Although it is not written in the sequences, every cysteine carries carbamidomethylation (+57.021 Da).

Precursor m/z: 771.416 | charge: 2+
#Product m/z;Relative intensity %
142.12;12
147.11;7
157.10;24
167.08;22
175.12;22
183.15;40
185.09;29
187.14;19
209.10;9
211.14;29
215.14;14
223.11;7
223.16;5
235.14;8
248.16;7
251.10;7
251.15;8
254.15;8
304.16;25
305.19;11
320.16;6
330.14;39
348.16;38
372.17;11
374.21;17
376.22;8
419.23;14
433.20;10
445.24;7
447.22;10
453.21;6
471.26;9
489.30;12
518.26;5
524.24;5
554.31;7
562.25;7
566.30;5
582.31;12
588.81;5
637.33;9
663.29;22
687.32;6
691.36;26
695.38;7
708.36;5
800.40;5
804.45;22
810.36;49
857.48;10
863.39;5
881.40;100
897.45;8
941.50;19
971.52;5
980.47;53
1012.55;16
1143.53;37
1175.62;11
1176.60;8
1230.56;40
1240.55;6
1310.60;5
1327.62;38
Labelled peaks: 691.36 y7, 157.10 b2, 804.45 y8, 941.50 y9, 1012.55 y10, 489.30 y5, 305.19 y3, 471.26 y9^2+, 254.15 b3, 376.22 y4, 248.16 y2, 147.11 y1
Best match: GVPLYAHISDLAGTK - fairly confident
PTMs: none | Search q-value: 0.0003 | Protein: Enolase (MMYC01_204193, A0A175W3F4) | Residues the ladder does not order: G1-V2, L4-Y5, S9-D10
Likely co-fragmented peptide: ITPSYVAFTEEER, charge 2, m/z 771.38; its peaks: 175.12 y1, 215.14 b2, 304.16 y2, 433.20 y3, 562.25 y4, 663.29 y5, 810.36 y6, 881.40 y7, 980.47 y8, 1143.53 y9, 1230.56 y10, 1327.62 y11

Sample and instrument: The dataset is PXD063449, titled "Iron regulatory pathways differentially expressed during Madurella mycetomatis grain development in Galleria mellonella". The biological source of the sample is Madurella mycetomatis. Recorded for this sample: strain: MM55; material: mycelia; treatment: iron limitation; time: 7 days; medium: iron-deplete yeast nitrogen base with glucose and glutamine, pH 6.5; extract: SDS lysate, FASP tryptic digest. The proteins were cleaved with trypsin. Fragmentation by HCD; spectra measured on Q Exactive.